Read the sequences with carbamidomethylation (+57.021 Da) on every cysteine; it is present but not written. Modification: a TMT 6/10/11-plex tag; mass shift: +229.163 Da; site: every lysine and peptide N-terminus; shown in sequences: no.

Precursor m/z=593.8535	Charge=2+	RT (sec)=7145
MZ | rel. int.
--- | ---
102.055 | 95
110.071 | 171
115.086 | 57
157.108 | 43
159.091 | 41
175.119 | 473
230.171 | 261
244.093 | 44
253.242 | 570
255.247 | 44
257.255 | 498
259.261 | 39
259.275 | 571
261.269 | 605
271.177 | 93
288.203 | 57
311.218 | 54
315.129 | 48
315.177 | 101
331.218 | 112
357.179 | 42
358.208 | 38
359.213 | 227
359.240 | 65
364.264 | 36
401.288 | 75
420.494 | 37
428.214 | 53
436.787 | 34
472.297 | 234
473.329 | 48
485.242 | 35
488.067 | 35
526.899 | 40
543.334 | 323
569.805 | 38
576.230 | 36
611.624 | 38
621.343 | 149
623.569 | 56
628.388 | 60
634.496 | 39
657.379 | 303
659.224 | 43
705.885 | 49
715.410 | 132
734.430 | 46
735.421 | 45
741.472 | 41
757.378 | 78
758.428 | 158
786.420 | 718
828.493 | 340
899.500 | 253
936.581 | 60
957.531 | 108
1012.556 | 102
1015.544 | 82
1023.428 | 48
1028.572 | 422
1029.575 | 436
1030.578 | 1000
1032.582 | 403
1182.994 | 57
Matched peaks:
175.119,y(1)
288.203,y(2)
401.288,y(3)
715.410,y(6)
358.208,y(6)^2+
828.493,y(7)
359.213,b(1)
472.297,b(2)
543.334,b(3)
657.379,b(4)
786.420,b(5)
899.500,b(6)
157.108,y(1)-H2O
271.177,y(2)-NH3
331.218,a(1)
758.428,a(5)
315.129,int ANE
357.179,int NEL
428.214,int LANE
102.055,immonium E
230.171,cleaved tag
Peptide call: ELANELLR
How sure: very high
Theoretical neutral mass: 1185.6920 Da | Error: +0.4 ppm | Bond coverage: 7 of 7 | Taxon: Mytilus galloprovincialis | Residues the ladder does not order: none

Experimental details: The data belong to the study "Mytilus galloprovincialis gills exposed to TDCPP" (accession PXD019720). The sample derives from Mytilus galloprovincialis. Gill proteins extracted in urea/thiourea/CHAPS, pooled (4 gills), acetone-precipitated, reduced, alkylated, trypsin-digested, TMT6plex-labelled, high-pH reversed-phase fractionated (8 fractions); nanoLC-MS/MS on an LTQ Orbitrap Elite. Sample details: run type: fraction series; material: gills; mixed conditions: control, solvent control (acetone) and TDCPP 10 µg/L at 7 and 28 days; extract: high pH reversed-phase peptide fraction; fraction: fraction 3. Peptides were produced with trypsin as the protease. Instrument used: LTQ Orbitrap Elite.